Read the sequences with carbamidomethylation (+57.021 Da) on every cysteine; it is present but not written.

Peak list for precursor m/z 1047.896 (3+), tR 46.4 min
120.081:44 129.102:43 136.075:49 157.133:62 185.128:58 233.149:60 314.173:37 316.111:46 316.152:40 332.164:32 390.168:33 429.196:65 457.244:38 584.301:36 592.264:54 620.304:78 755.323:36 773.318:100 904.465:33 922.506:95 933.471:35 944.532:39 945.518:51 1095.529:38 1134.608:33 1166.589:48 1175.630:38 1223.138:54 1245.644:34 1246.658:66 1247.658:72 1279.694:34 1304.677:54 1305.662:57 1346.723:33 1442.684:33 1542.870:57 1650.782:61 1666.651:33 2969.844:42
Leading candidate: ALEAAQIIIDVLQLPM[Oxidation]SKEELVEESQTK
Confidence in the match: good
Modifications: oxidation on M16
Molecular formula: C137H233N33O48S
Calculated mass: 3140.6526 Da
Backbone bonds with an ion: 7 of 27
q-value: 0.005
Source protein: Pseudouridine-5'-phosphatase (PUDP, Q08623)
Protein positions: 54-81
Taxon: Homo sapiens
Precursor neutral mass: 3140.666 Da
Ions assigned: 157.133 a(2), 1650.782 y(14), 185.128 b(2), 1223.138 y(21)²⁺, 1166.589 y(20)²⁺, 129.102 y(1)-H2O, 314.173 b(3), 584.301 b(6), 933.471 y(8), 1279.694 y(22)²⁺

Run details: organism=Homo sapiens. Experimental condition: strain: A431; treatment: BH3-mimetic cocktail (ABT-737 plus S63845); dose: 2.5 µM ABT-737, 0.5 µM S63845. Proteins were subjected to digestion with trypsin. The instrument was Orbitrap Eclipse, and the fragmentation method was HCD.